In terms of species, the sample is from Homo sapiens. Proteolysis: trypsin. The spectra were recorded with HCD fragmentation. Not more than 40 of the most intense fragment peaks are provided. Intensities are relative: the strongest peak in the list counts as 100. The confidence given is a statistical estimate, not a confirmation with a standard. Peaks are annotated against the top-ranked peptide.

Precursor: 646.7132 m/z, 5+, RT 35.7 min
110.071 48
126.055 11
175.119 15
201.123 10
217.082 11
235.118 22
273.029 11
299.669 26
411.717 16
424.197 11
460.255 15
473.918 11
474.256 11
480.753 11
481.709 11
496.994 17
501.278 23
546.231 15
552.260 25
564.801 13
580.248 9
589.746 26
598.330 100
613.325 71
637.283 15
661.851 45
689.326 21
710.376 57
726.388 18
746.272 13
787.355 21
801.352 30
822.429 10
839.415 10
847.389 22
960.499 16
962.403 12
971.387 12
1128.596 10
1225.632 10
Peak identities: 110.071: immonium H, 175.119: y1, 217.082: int. SE, 235.118: int. PH, 299.669: y6++, 460.255: int. PPPPA, 473.918: y14+++, 474.256: y14+++ 13C, 480.753: y9++, 501.278: y5, 564.801: y11++, 598.330: y6, 613.325: y12++, 661.851: y13++, 710.376: y14++, 726.388: y7, 960.499: y9, 1128.596: y11, 1225.632: y12
Peptide call: (ac)-GSEEMGGGPGAPHEGPLHAPPPPAPHQPPAASR [90%]
Modified residues: acetylation on the N-terminus
Chemical formula: C140H209N43O44S
Theoretical neutral mass: 3228.5159 Da
Precursor mass error: +4.2 ppm
Explained intensity: 62%
Cleavages seen: 9 of 32
Protein match: Tumor necrosis factor ligand superfamily member 11 (TNFSF11, O14788)
Residues: 14-46
Order not shown by the fragments: G1-A19, P23-A24, P25-H26, P29-S32